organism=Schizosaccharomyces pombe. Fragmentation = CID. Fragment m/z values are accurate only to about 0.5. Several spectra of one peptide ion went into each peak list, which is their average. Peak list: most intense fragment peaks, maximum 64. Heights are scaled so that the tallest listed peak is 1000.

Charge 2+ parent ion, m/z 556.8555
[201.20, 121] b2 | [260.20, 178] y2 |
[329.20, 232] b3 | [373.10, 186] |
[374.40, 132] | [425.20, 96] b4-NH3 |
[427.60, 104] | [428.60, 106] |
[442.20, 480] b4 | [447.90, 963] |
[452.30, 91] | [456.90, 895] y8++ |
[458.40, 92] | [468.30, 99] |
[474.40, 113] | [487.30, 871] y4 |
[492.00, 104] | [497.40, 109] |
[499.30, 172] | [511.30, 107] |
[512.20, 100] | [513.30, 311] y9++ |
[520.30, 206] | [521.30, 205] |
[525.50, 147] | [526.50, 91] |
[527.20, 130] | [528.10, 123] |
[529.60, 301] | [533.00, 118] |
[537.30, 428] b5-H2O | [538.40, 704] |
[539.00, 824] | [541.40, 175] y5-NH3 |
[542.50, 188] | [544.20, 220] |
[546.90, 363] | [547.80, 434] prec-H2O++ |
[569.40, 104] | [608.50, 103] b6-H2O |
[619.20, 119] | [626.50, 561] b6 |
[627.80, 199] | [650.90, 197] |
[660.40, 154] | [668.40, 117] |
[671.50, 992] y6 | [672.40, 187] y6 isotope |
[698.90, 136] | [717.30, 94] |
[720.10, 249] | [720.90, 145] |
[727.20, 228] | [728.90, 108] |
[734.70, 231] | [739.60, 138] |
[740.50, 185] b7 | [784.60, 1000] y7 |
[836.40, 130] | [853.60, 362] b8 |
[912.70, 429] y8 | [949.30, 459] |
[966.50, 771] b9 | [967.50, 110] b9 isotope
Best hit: SLQILANILK
Estimated probability: 0.99
Modifications: none
Share of listed intensity explained: 50%
Residues whose order the peaks leave open: L5-A6